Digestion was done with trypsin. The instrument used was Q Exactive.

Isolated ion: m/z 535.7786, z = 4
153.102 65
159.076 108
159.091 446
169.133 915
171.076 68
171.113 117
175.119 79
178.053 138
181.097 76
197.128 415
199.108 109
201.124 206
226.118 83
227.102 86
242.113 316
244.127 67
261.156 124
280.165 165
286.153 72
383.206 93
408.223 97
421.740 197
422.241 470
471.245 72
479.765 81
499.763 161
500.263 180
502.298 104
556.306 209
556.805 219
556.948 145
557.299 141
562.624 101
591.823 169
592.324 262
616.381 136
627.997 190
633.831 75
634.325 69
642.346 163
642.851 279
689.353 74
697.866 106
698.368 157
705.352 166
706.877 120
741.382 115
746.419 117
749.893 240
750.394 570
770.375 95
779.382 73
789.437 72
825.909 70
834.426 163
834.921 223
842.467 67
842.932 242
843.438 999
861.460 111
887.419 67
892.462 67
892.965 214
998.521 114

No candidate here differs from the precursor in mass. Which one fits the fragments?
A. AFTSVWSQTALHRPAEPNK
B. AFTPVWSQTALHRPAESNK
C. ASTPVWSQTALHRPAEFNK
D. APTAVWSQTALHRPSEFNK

It's C: ASTPVWSQTALHRPAEFNK.

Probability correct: 0.99
Ion assignments:
159.08	b2
159.09	W immonium
242.11	b3-H2O
244.13	y2-NH3
261.16	y2
383.21	internal PVW
408.22	y3
471.25	y12+++
499.76	y8++
500.26	y13+++
556.31	y9++
556.81	y9++ isotope
591.82	y10++
633.83	y11-NH3++
642.35	y11++
697.87	y12-NH3++
698.37	y12-NH3++ isotope
705.35	y6
741.38	y13-NH3++
749.89	y13++
834.43	y14-NH3++
834.92	y14-NH3++ isotope
842.93	y14++
843.44	y7-H2O
861.46	y7
892.46	y15++
998.52	y8